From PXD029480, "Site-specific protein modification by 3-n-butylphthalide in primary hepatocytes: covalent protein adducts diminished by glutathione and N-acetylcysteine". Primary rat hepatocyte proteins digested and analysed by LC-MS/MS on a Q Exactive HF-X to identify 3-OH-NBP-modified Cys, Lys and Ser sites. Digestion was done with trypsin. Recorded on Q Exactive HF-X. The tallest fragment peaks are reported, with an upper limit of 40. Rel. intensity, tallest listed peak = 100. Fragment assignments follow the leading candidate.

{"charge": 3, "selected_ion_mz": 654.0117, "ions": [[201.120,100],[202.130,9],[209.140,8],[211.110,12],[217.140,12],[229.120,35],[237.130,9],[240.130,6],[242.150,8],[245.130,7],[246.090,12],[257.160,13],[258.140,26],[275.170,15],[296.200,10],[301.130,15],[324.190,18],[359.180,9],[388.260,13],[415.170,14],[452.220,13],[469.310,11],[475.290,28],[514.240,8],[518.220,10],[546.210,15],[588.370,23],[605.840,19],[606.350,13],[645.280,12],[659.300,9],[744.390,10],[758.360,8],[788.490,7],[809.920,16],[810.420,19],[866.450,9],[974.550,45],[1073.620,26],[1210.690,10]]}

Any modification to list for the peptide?
No reportable modification.

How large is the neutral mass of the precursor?
Neutral mass: 1959.013 Da; formula: (m/z − 1.00728) × 3.

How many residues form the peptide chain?
Number of residues: 17.

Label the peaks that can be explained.
201.120 a_2, 211.110 b_2-H2O, 229.120 b_2, 242.150 LQ internal, 245.130 IM internal, 246.090 MN internal, 257.160 y_2-H2O, 258.140 y_2-NH3, 275.170 y_2, 301.130 YH internal, 324.190 b_3-H2O, 388.260 y_3, 415.170 NYH internal, 475.290 y_4, 514.240 NYHV internal, 546.210 MNYH internal, 588.370 y_5, 605.840 y_11++, 744.390 y_13++, 788.490 y_7, 809.920 y_14++, 810.420 y_14++ 13C, 866.450 y_15++, 974.550 y_9, 1073.620 y_10, 1210.690 y_11

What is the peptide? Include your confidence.
EVIMNYHVGETVLSLQK - secure